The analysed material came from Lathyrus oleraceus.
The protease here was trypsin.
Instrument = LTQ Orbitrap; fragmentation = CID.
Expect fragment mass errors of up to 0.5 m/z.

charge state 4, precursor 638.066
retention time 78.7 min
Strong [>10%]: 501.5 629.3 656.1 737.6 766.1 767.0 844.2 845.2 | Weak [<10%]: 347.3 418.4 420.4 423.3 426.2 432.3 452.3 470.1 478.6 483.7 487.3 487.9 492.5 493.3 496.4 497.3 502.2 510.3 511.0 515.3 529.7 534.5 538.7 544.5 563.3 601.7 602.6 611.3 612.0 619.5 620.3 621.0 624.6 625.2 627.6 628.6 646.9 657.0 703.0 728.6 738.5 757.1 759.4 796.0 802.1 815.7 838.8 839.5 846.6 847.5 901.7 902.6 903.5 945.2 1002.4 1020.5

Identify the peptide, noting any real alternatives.
QKEQFSDGVGYGWIDGIKDHAAK
Probability correct: 99%

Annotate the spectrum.
m/z 627.6: y11²⁺
m/z 656.1: y12²⁺
m/z 737.6: y13²⁺
m/z 766.1: y14²⁺
m/z 815.7: y15²⁺
m/z 844.2: y16²⁺
m/z 901.7: y17²⁺
m/z 945.2: y18²⁺
m/z 620.3: b11²⁺
m/z 501.5: b9-H2O²⁺

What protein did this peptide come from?
Asparagine synthetase, nodule [glutamine-hydrolyzing] (AS1, P19251, Pisum sativum), residues 450 to 472 (other genes whose proteins hold it: 1).

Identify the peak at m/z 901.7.
At m/z 901.7 the ion is y17²⁺, which denotes the last 17 residues (DGVGYGWIDGIKDHAAK), charge 2+.

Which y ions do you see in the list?
y11, y12, y13, y14, y15, y16, y17 and y18.

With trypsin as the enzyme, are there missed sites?
2 left uncut: after K2 and K18.